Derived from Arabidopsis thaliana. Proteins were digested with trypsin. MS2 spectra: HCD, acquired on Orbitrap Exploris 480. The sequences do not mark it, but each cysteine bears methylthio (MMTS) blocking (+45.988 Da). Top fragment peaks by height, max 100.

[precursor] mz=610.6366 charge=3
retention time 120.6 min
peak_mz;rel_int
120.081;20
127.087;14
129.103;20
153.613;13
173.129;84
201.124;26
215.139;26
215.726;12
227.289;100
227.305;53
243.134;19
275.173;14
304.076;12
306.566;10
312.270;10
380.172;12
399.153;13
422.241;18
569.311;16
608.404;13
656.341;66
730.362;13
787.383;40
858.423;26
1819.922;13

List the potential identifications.
SIIETGELEAMSFFQK 99%

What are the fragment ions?
120.081,immonium F
129.103,y_1-H2O
173.129,a_2
201.124,b_2
215.139,internal IE-CO
243.134,internal IE
275.173,y_2
422.241,y_3
569.311,y_4
656.341,y_5
730.362,b_7
787.383,y_6
858.423,y_7

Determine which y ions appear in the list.
y2, y3, y4, y5, y6 and y7.

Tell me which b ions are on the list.
b2 and b7.